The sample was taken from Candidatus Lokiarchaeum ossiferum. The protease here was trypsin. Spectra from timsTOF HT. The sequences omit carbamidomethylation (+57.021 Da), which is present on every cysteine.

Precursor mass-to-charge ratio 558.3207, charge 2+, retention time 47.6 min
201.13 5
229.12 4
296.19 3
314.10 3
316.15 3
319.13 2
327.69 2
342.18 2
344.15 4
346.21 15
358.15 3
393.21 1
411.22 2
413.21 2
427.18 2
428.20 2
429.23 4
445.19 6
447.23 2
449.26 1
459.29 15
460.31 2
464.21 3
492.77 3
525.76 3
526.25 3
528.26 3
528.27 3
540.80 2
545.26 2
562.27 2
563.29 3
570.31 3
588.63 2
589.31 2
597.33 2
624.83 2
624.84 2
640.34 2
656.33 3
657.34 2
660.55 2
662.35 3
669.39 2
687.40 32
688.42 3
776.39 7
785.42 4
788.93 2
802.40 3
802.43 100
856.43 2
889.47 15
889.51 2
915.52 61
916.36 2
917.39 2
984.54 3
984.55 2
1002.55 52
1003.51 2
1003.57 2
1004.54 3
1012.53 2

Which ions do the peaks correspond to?
201.13 b2 | 296.19 b3-H2O | 316.15 int SID | 344.15 int DEV | 346.21 y4 | 393.21 y8-NH3²⁺ | 411.22 b4-H2O | 429.23 b4 | 445.19 int SIDE | 449.26 y9-H2O²⁺ | 459.29 y5 | 492.77 y10-H2O²⁺ | 657.34 b6 | 669.39 y7-H2O | 687.40 y7 | 802.43 y8 | 915.52 y9 | 984.54 y10-H2O | 1002.55 y10

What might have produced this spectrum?
LSIDEVIAGAK (very strong)

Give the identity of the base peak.
Ion y8 is the peak at m/z 802.43: the last 8 residues (DEVIAGAK), charge 1+.

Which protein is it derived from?
Branched-chain-amino-acid aminotransferase (NEF87_001448, A0ABY6HNS4), residues 278 to 288.

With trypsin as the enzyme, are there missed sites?
None present.

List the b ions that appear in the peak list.
b2, b4 and b6.